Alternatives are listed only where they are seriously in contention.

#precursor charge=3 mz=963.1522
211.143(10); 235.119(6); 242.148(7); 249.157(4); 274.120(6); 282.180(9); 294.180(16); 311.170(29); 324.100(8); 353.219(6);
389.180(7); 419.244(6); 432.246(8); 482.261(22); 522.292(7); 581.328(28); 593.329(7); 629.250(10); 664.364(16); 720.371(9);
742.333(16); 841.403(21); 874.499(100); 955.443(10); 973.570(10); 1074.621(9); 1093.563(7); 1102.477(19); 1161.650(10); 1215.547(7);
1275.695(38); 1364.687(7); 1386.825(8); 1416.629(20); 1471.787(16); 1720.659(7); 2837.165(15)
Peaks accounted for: y2 +FK (294.180), y4 +EV (522.292), y5 +A (593.329), y6 +A (664.364), y8 +PI (874.499), y9 +V (973.570), y10 +T (1074.621), y11 +S (1161.650), y11^2+ (581.328), y12 +N (1275.695), b2 +YC(+57.02) (324.100), b5 +PHA (629.250), b6 +L (742.333), b7 +V (841.403), b8 +N (955.443), b9 +M(+15.99) (1102.477), b10 +I (1215.547), b12 +SN (1416.629), internal-PI (211.143), internal-PH (235.119), internal-PIA (282.180), internal-NPV (311.170), internal-PIAA (353.219), internal-PIAAE (482.261)
First choice: YC(+57.02)PHALVNM(+15.99)ISNPVNSTVPIAAEVFK [near certain]
Modifications: carbamidomethylation on C2 and oxidation on M9 | Mass error: -2.1 ppm | Intensity explained: 80% | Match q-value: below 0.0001 | Order not shown by the fragments: Y1-C2, P3-A5, S11-N12, P13-V14, P19-I20, E23-V24, F25-K26

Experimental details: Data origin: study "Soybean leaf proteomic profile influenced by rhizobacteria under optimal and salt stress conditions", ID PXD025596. The sample derives from Glycine max. Soybean seeds were inoculated with the rhizobacteria Rhizobium sp. SL42, Hydrogenophaga sp. SL48, or both, with or without Bradyrhizobium japonicum, and grown under optimal or 150 mM NaCl conditions. Leaf proteomes were compared between inoculated and control plants to study growth promotion and salt stress responses. Conditions of this sample: material: leaf; setting: growth chamber, vermiculite; time: 28 days after planting. Protease for the digest: trypsin. Tandem mass spectra were obtained on Q Exactive HF.